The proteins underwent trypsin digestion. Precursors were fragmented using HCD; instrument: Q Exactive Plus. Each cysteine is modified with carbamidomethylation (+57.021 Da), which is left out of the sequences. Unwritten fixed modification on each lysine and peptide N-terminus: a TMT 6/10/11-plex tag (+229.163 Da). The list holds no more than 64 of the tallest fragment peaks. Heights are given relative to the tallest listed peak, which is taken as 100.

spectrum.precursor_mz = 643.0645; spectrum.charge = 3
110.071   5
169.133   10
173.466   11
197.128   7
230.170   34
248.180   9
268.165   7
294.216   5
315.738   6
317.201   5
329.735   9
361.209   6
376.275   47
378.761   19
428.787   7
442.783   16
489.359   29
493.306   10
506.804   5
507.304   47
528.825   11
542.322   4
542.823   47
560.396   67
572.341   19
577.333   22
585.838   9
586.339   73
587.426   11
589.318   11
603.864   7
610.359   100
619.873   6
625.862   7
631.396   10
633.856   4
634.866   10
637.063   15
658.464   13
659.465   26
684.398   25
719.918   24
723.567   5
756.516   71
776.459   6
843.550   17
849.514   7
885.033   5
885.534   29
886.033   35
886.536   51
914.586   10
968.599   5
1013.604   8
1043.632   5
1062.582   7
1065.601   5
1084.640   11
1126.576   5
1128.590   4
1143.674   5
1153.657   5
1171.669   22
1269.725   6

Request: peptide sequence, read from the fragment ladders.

Precursor m/z 643.0645 at 3+ works out to 1926.172 Da neutral mass.

y ladder as read from the C-terminus, with water plus a proton (19.018) as the base:
y1 376.275: +357.257 = K(+229.16)
y2 489.359: +113.084 = L/I
y3 560.396: +71.037 = A
y4 659.465: +99.069 = V
y5 756.516: +97.051 = P
y6 843.550: +87.034 = S
y7 914.586: +71.036 = A
y8 1043.632: +129.046 = E
y10 1269.725: +226.093 = a gap that fits E + P (order open)
Last y ion to MH+: 657.45 = a gap that fits A + K(+229.16), after taking off the terminal +229.16 (order open)

b series, N-terminal end first, starting from the mass of a proton (1.007):
b1 587.426: +586.419 = K(+229.16) with the terminal +229.16
b2 658.464: +71.038 = A
b(n) 1013.604: +355.140 = an unassigned stretch
b(n) 1084.640: +71.036 = A
b(n) 1171.669: +87.029 = S

From these steps alone: KA[gap 226.093]EASPVALK. I and L are not distinguished.

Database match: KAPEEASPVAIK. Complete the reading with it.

The gap of 226.093 is PE, calculated 226.095.
The whole peptide comes to 1926.176 Da, against 1926.172 measured.

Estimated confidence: 0.99
Matched peaks:
586.339: b7²⁺
756.516: y5
560.396: y3
376.275: y1
507.304: b5²⁺
542.823: b6²⁺
230.170: cleaved tag
489.359: y2
659.465: y4
684.398: b9²⁺
719.918: b10²⁺
1171.669: b7
577.333: b7-H2O²⁺
378.761: y5²⁺
843.550: y6
442.783: b4²⁺
637.063: parent-H2O³⁺
658.464: b2
1084.640: b6
587.426: b1
169.133: internal PV-CO
914.586: y7
634.866: b8²⁺
329.735: b2²⁺
1013.604: b5
268.165: internal PVA
625.862: b8-H2O²⁺
197.128: internal PV
776.459: b11²⁺
1269.725: y10
294.216: b1²⁺
1153.657: b7-H2O
1143.674: a7
1043.632: y8